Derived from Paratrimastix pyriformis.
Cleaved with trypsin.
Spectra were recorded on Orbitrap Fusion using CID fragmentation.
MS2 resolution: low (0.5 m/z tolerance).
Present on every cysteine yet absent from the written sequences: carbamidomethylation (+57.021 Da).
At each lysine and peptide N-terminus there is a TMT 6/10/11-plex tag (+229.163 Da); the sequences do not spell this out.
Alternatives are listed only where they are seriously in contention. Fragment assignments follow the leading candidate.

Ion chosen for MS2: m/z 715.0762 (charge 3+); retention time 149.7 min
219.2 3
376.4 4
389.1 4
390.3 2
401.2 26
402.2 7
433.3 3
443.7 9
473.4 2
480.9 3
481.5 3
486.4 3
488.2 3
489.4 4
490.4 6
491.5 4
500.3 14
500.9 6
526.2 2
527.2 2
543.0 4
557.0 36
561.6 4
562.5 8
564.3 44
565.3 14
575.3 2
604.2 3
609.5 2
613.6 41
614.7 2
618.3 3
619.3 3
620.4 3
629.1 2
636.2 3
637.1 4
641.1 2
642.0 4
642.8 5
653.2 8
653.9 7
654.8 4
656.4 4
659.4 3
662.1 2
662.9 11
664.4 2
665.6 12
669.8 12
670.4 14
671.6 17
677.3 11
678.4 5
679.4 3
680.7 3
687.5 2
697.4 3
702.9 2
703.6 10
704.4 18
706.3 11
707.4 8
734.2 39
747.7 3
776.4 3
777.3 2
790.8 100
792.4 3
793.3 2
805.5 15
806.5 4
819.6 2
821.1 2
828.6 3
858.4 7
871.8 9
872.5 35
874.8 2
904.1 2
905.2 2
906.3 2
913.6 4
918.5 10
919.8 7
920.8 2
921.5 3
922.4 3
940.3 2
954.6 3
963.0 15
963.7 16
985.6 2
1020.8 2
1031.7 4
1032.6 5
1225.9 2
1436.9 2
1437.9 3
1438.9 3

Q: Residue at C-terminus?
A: That is arginine (R).

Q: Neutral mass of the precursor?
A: Evaluating 3 × (m/z − 1.00728) gives 2142.207 Da.

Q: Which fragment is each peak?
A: y3 +PER 401.2 | y4 +Y 564.3 | y5 +L 677.3 | y6 +Q 805.5 | y7 +L 918.5 | y8 +L 1031.7 | b6²⁺ 443.7 | b7²⁺ +L 500.3 | b8²⁺ +L 557.0 | b9²⁺ +L 613.6 | b10²⁺ +L 669.8 | b11²⁺ +Q 734.2 | b12²⁺ +L 790.8 | b13²⁺ +Y 872.5 | y5-H2O 659.4 | y3 M+1 402.2 | y4 M+1 565.3 | y5 M+1 678.4 | y6 M+1 806.5

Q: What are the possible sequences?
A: GFSHLDLLLLQLYPER
Confidence: 99%

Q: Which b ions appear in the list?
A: b6, b7, b8, b9, b10, b11, b12 and b13.